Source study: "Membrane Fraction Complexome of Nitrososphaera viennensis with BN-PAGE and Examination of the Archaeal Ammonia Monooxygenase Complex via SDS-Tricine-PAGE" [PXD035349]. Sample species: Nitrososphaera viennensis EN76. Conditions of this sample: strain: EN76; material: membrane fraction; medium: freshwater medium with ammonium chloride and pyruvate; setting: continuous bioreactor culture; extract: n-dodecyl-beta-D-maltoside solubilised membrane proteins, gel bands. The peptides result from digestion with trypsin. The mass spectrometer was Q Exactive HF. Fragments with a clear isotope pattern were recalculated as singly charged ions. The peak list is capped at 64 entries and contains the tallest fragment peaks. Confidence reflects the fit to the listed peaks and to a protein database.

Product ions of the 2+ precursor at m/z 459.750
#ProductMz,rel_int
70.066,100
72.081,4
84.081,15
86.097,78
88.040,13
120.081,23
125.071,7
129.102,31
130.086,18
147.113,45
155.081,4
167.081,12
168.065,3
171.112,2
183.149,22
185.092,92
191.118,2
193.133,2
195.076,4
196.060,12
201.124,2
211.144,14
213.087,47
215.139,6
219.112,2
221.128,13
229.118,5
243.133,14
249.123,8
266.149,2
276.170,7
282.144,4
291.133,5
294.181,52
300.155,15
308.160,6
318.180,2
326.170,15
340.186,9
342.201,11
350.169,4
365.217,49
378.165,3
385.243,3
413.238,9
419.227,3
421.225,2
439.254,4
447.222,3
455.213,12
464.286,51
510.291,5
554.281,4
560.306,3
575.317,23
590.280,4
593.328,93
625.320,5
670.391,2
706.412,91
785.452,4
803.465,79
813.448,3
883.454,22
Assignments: 147.11 [y1 +K], 294.18 [y2 +F], 365.22 [y3 +A], 464.29 [y4 +V], 593.33 [y5 +E], 706.41 [y6 +L], 803.47 [y7 +P], 213.09 [b2 +DP], 326.17 [b3 +L], 455.21 [b4 +E], 554.28 [b5 +V], 625.32 [b6 +A], 129.10 [y1-H2O], 130.09 [y1-NH3], 276.17 [y2-H2O], 575.32 [y5-H2O], 785.45 [y7-H2O], 195.08 [b2-H2O], 308.16 [b3-H2O], 88.04 [a1], 185.09 [a2], 171.11 [internal VA], 183.15 [internal PL-CO], 191.12 [internal AF-CO], 201.12 [internal EV-CO], 211.14 [internal PL], 215.14 [internal LE-CO], 219.11 [internal AF], 229.12 [internal EV], 243.13 [internal LE], 282.14 [internal EVA-H2O], 300.16 [internal EVA], 318.18 [internal VAF], 340.19 [internal PLE], 342.20 [internal LEV], 413.24 [internal LEVA], 439.25 [internal PLEV], 447.22 [internal EVAF], 510.29 [internal PLEVA], 70.07 [imm P], 72.08 [imm V], 84.08 [imm K-NH3], 86.10 [imm L/I], 120.08 [imm F]
Call: DPLEVAFK
Chance of being right: 99%
Mods: none
Bonds covered: 7 of 7
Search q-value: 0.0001
Residues whose order the peaks leave open: none